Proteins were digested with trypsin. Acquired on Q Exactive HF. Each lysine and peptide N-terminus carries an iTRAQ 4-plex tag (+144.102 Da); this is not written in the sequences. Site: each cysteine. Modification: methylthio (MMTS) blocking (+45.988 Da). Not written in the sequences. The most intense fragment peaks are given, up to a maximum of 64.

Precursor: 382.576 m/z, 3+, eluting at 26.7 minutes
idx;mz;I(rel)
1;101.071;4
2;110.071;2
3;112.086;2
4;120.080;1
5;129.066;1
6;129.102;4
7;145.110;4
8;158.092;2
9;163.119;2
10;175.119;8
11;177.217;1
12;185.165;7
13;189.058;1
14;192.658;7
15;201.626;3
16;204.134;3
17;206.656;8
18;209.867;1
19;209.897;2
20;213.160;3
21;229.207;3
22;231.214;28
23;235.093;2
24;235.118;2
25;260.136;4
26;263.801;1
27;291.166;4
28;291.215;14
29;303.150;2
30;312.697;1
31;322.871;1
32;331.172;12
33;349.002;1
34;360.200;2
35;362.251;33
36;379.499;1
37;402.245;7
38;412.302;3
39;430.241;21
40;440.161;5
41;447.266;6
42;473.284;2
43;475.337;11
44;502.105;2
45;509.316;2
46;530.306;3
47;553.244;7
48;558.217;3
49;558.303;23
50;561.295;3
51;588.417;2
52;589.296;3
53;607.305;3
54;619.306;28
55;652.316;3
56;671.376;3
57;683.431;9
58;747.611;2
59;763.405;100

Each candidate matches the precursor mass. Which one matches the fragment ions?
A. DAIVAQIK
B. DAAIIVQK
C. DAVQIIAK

Pick C, DAVQIIAK.

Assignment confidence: 0.99
Fragment annotation: 101.071 = imm. Q, 145.110 = intact tag, 260.136 = b(1), 291.215 = y(1), 331.172 = b(2), 362.251 = y(2), 402.245 = a(3), 430.241 = b(3), 475.337 = y(3), 530.306 = a(4), 558.303 = b(4), 588.417 = y(4), 671.376 = b(5)